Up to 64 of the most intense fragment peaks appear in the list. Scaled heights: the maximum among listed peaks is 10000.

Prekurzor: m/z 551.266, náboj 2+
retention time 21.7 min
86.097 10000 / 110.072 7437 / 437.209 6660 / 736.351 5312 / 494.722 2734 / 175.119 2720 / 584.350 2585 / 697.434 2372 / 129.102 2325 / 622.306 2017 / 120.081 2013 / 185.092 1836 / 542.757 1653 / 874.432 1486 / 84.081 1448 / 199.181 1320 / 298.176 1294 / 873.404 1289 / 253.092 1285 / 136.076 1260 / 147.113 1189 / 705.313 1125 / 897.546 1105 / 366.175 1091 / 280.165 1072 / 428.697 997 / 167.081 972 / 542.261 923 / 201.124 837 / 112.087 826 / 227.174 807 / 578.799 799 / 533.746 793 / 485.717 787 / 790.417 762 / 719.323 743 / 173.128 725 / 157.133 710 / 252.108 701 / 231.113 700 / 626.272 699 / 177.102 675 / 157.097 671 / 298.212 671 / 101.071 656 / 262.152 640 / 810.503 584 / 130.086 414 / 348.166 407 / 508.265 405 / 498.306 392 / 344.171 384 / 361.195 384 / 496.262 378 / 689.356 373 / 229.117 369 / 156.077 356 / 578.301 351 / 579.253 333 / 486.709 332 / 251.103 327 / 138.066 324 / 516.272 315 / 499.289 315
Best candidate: LDHNNFWR
P(correct): 0.99
Modifications: none
Chemical formula: C50H68N16O13
Share of listed intensity explained: 59%
Neutral mass: 1100.517 Da
Fragment matches: [(86.097, "L/I immonium"), (110.072, "H immonium"), (437.209, "y6++"), (736.351, "y5"), (494.722, "y7++"), (175.119, "y1"), (622.306, "y4"), (120.081, "F immonium"), (542.757, "parent-NH3++"), (873.404, "y6"), (253.092, "DH internal"), (366.175, "b3"), (428.697, "y6-NH3++"), (542.261, "parent-H2O++"), (201.124, "a2"), (112.087, "R-NH3 immonium"), (485.717, "y7-H2O++"), (719.323, "y5-NH3"), (252.108, "HN internal"), (348.166, "b3-H2O"), (508.265, "y3"), (344.171, "y2-NH3"), (361.195, "y2"), (229.117, "b2")]

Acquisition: The material is from Homo sapiens. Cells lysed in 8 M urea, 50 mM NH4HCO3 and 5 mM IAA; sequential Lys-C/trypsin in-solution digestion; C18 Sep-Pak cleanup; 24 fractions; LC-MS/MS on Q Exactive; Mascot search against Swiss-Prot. Recorded for this sample: run type: fraction series; strain: Hep3B; material: cells; health: hepatocellular carcinoma; method: Q Exactive, data-dependent LC-MS/MS; fraction: fraction 8. Fragmentation method: HCD.